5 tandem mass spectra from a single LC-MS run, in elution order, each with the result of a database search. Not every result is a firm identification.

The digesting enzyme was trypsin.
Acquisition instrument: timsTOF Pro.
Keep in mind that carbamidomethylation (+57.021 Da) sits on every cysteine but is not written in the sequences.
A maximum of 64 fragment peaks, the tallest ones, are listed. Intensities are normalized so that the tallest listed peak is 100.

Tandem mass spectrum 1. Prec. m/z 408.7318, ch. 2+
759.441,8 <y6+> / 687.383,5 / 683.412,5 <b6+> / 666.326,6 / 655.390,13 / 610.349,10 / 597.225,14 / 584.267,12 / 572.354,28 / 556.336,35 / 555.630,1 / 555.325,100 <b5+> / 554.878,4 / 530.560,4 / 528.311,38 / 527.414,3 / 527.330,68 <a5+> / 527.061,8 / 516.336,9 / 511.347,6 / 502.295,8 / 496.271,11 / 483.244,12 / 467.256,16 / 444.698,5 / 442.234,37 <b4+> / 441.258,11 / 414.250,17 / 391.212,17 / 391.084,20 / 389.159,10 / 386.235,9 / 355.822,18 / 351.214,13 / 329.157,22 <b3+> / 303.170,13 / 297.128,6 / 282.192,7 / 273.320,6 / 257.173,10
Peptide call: GRDLLKD 0.75

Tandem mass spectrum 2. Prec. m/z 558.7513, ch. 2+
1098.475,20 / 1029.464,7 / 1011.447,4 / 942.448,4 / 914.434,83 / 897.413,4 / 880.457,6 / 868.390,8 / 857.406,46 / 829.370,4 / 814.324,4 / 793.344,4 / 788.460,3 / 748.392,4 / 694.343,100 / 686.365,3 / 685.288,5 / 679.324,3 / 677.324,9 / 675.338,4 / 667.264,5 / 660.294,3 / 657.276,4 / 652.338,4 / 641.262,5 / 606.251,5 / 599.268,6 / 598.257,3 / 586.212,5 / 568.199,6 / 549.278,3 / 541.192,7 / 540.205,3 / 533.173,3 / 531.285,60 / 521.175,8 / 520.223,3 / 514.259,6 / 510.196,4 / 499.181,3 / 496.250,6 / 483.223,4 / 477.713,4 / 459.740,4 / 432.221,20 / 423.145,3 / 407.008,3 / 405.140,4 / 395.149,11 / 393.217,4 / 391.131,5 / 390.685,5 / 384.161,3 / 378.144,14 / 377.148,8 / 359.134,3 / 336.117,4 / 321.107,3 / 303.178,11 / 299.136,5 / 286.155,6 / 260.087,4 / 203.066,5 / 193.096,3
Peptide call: unknown

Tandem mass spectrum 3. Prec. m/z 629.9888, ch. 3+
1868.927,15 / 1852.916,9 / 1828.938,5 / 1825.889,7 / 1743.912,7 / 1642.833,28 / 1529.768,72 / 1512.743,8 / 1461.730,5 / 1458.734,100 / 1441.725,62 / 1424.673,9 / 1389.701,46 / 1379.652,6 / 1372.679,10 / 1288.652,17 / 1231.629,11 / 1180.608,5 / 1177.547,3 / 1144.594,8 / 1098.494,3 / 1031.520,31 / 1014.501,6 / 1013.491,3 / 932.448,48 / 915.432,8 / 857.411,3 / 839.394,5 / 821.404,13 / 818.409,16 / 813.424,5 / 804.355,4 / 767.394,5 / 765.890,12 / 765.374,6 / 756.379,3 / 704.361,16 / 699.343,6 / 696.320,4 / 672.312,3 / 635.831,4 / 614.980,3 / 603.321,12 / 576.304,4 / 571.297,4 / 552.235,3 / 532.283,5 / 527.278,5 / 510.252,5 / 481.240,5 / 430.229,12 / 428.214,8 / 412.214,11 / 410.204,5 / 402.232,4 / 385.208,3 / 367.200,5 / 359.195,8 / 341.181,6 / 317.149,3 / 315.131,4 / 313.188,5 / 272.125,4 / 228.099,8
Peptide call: no confident match

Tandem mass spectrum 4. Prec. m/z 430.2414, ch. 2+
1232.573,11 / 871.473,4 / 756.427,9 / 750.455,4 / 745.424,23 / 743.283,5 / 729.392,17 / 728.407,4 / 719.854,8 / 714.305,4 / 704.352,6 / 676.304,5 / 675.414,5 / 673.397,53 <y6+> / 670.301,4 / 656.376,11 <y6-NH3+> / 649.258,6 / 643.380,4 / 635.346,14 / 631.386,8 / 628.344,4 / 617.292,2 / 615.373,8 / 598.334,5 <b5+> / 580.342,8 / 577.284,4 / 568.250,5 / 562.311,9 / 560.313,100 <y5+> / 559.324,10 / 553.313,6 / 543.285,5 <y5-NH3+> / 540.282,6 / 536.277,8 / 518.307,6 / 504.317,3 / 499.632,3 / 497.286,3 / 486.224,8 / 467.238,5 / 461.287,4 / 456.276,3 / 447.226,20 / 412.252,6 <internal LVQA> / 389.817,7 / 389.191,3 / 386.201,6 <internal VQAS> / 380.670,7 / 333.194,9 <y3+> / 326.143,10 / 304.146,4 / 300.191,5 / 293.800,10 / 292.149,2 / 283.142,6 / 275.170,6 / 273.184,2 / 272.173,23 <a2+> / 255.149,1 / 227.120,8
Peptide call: WLVQASR 0.45

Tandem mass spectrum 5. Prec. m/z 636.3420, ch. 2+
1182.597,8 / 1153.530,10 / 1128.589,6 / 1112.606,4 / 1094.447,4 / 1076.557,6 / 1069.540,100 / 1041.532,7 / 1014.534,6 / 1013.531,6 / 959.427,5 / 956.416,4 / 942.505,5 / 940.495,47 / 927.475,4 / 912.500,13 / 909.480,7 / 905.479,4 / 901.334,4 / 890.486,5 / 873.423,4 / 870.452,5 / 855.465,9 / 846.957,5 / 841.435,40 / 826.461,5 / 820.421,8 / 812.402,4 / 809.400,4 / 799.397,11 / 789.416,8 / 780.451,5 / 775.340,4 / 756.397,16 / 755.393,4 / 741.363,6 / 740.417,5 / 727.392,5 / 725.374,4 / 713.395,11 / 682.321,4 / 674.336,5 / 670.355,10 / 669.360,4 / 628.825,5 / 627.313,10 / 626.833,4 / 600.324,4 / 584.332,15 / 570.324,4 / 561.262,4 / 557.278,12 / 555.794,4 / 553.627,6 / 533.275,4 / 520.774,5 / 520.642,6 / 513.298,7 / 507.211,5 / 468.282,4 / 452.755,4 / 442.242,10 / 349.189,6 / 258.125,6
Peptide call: none found